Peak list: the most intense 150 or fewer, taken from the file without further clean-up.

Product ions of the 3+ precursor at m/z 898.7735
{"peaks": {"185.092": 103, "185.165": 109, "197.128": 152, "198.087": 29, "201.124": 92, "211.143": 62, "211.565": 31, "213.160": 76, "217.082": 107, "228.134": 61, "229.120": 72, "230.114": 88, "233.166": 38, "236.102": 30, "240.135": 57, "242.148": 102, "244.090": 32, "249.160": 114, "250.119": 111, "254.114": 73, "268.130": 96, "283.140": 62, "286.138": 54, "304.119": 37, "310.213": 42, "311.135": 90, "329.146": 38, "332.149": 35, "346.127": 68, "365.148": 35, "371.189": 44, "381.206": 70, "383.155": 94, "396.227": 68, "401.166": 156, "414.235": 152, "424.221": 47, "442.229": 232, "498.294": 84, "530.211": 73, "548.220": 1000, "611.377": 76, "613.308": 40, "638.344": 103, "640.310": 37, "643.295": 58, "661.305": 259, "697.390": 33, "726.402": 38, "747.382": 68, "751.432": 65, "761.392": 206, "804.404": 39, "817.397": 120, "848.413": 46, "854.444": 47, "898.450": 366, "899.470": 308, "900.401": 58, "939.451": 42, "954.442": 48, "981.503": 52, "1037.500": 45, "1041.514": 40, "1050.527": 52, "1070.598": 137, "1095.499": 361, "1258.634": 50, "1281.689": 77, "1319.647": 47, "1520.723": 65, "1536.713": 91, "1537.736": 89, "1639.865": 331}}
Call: EAAGLPVLTENYYDPSTIVLPSSEE [0.90]
Chemical formula: C120H184N26O44; Precursor error: +1.0 ppm; Share of listed intensity explained: 40%; From protein: NADH dehydrogenase [ubiquinone] 1 beta subcomplex subunit 11, mitochondrial (ndufb11, Q1LYN0); Residues: 126-150; Organism: Danio rerio; Order not fixed by the main ion series: E1-G4, P6-V7, T9-Y12, Y13-D14, P15-V19, P21-E25
Annotated peaks:
y5	548.22
y6	661.31
b4	329.15
b5	442.23
b7	638.34
b8	751.43
b12	1258.63
b14	1536.71
y3-18	346.13
y5-18	530.21
y6-18	643.30
b3-18	254.11
b4-18	311.14
b5-18	424.22
a5	414.24
internal AGL	242.15
internal PST-18	268.13
internal PST	286.14
internal LPV	310.21
internal DPST	401.17
internal PSTIV	498.29
internal PSTIVL	611.38

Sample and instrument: This one is from Danio rerio. The sample: material: regenerating mandible tissue. The digest was prepared with trypsin. The instrument was Q Exactive HF. Charge deconvolution was applied to those fragments whose charge was readable.